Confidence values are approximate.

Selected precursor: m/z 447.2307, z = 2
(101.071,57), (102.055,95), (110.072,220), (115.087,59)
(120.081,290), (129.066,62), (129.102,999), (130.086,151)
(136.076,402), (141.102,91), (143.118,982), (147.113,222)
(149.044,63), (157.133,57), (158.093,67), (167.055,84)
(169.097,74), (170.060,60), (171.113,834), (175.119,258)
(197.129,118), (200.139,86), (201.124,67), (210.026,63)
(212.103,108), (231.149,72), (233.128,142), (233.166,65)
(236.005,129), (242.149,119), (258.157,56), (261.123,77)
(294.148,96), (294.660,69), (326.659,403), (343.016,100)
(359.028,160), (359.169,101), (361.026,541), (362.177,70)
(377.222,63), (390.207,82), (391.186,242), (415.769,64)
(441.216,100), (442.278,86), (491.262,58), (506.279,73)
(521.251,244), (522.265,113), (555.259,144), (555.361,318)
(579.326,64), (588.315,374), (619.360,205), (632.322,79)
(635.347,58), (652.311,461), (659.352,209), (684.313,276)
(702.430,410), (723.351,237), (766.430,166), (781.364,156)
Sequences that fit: {"GLAPNFM(ox)K": 0.50, "GIAPNFM(ox)K": 0.50}
The sequence fits with Ile and with Leu.
Observed mass: 892.447 Da
Fragment annotation (first sequence):
mz,ion
129.102,y1-18
143.118,a2
171.113,b2
652.311,y5
326.659,y5^2
588.315,y5-64
120.081,F immonium
723.351,y6
147.113,y1
659.352,y6-64
130.086,y1-17
555.259,y4
242.149,b3
359.169,internal PNF
441.216,y3
294.148,y2
362.177,y6^2
294.660,y5-64^2
491.262,y4-64

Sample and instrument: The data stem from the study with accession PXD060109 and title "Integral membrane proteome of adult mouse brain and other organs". Taxonomy: Mus musculus. The sample: genotype: wild type; material: forebrain; extract: integral membrane fraction (carbonate-extracted); time: adult. Digested with trypsin.